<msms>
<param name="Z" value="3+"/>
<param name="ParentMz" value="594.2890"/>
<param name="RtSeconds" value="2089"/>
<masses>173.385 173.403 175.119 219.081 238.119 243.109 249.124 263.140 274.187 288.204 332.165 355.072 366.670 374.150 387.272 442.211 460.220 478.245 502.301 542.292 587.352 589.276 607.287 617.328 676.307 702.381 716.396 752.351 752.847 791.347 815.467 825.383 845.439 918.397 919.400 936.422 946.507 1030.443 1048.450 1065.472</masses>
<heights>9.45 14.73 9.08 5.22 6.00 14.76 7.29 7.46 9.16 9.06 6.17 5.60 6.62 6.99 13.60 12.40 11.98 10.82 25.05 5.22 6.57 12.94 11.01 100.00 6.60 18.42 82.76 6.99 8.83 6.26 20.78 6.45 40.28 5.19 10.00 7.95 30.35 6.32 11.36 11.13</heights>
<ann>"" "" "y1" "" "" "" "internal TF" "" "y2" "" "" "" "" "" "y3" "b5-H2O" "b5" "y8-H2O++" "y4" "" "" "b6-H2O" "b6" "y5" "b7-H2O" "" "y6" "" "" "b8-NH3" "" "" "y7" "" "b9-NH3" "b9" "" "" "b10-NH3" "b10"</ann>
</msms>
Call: FGPGTFSNQEVDDIVR (99%)
Mods: none
Molecular formula: C78H117N21O27
Theoretical neutral mass: 1779.8428 Da
Precursor error: +1.3 ppm
Intensity explained: 66%
Bond coverage: 9 of 15
Source protein: Menaquinol-cytochrome c reductase cytochrome c subunit (qcrC, A0A0D8FWD7)
Protein's organism: Ferrimicrobium acidiphilum
Measured neutral mass: 1779.845 Da
Probable second peptide in the scan: NQMLDLADLR (2+, m/z 594.81): b2 243.109, y2 288.204, b3 374.150, y5 587.352, y6 702.381, y7 815.467, y8 946.507

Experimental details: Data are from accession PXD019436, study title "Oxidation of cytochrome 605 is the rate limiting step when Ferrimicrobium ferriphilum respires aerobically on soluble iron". The sample comes from Ferrimicrobium acidiphilum DSM 19497. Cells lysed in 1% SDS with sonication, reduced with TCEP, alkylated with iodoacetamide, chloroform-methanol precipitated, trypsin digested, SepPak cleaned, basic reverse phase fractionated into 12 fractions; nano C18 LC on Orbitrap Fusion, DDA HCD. The sample: run type: fraction series; strain: DSM 19497; material: cells; fraction: basic reverse phase fraction 08. The peptides result from digestion with trypsin. The peptide ions were fragmented by HCD; the mass spectrometer was Orbitrap Fusion.